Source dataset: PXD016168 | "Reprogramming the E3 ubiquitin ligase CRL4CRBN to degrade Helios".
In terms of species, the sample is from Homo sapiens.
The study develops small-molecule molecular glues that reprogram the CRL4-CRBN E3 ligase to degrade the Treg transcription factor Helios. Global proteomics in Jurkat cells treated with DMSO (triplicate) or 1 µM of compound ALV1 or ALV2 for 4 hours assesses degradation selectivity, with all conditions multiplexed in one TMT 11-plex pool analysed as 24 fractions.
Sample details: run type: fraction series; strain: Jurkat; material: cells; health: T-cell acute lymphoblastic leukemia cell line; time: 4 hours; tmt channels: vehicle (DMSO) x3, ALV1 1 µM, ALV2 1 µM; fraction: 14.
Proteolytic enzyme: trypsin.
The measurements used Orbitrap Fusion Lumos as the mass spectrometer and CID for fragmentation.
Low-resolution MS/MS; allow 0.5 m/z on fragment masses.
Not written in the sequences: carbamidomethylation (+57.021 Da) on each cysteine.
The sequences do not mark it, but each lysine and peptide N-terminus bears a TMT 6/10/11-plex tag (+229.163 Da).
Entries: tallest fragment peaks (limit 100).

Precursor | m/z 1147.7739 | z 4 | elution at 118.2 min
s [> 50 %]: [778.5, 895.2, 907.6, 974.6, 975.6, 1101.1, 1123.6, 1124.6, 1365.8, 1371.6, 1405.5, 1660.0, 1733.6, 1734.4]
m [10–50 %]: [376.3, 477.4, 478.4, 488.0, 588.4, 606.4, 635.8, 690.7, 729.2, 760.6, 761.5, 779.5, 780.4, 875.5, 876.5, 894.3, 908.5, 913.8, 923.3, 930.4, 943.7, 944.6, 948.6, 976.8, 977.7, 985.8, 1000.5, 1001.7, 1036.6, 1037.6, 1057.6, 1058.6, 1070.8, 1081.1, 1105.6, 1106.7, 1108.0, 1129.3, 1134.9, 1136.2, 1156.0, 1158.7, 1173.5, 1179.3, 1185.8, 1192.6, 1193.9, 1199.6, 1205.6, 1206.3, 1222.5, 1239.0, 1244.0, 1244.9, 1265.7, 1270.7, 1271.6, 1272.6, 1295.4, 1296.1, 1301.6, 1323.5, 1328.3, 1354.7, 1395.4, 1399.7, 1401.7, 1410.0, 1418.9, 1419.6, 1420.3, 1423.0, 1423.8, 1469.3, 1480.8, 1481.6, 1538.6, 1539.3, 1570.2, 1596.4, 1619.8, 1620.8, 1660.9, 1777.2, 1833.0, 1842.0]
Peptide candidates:
  VESSENVPSPTHPPVVIN(deam)AADDDEDDDDQFSEEGDETK: very weak, 30%
  VESSEN(deam)VPSPTHPPVVINAADDDEDDDDQFSEEGDETK: very weak, 25%
  VESSENVPSPTHPPVVINAADDDEDDDDQFSEEGDETK at M+1: very weak, 20%
Measured neutral mass: 4587.066 Da
Peak identities, assuming the first:
mz,ion
376.3,y1
477.4,y2
606.4,y3
778.5,y5
907.6,y6
1036.6,y7
1123.6,y8
1270.7,y9
1401.7,y23++
1173.5,y30+++
761.5,b5
875.5,b6
974.6,b7
1158.7,b9
894.3,b15++
943.7,b16++
1057.6,b18++
1244.0,b22++
1365.8,b24++
1423.0,b25++
1480.8,b26++
1538.6,b27++
1660.0,b29++
1733.6,b30++
1777.2,b31++
478.4,y2 isotope
779.5,y5 isotope
908.5,y6 isotope
975.6,b7 isotope
1037.6,y7 isotope
1124.6,y8 isotope
1271.6,y9 isotope